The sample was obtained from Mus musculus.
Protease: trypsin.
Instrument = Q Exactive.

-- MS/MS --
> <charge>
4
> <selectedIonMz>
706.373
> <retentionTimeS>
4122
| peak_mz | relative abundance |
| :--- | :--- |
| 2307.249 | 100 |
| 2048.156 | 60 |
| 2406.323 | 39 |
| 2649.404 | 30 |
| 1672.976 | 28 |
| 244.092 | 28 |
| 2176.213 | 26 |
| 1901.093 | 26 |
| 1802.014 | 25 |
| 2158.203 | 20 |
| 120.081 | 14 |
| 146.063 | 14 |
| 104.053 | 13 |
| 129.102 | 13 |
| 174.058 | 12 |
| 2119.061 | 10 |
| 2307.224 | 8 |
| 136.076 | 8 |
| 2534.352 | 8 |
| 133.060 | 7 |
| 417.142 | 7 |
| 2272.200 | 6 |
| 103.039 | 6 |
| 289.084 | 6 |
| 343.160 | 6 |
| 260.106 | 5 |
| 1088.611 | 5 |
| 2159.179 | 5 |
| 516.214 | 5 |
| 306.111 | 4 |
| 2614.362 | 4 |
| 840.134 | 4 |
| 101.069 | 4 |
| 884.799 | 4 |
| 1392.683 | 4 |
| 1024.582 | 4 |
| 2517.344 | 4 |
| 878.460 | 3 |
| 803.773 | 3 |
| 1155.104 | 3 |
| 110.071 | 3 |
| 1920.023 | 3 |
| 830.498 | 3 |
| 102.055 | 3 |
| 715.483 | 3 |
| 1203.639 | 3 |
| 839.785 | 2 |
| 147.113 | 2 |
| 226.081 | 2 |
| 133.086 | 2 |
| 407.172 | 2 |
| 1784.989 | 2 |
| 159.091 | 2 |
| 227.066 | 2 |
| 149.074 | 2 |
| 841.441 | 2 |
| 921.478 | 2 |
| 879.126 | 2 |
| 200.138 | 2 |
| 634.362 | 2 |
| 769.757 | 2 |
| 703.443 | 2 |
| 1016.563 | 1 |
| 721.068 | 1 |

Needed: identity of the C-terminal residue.
Lysine, symbol K.

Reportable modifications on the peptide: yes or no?
Yes, as follows: acetylation on the N-terminus.

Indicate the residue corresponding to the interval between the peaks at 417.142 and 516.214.
Observed difference: 99.072. Matching residue: valine (V). Residue mass: 99.068.

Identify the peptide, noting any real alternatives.
(ac)-MDQVMQFVEPSRQFVKDSIRLVK - very strong

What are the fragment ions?
2307.25,y19
2048.16,y17
2406.32,y20
2649.40,y22
1672.98,y14
244.09,internal-DQ
2176.21,y18
1901.09,y16
1802.01,y15
2158.20,y18-H2O
120.08,imm F
146.06,a1
104.05,imm M
129.10,y1-H2O
174.06,b1
417.14,b3
289.08,b2
343.16,internal-DQV
260.11,internal-MQ
1088.61,y18²⁺
2159.18,y18-NH3
516.21,b4
101.07,imm Q
1024.58,y17²⁺
2517.34,y21-NH3
830.50,y7
102.06,imm E
715.48,y6
147.11,y1
407.17,internal-MQF
1784.99,y15-NH3
634.36,y16³⁺
769.76,y19³⁺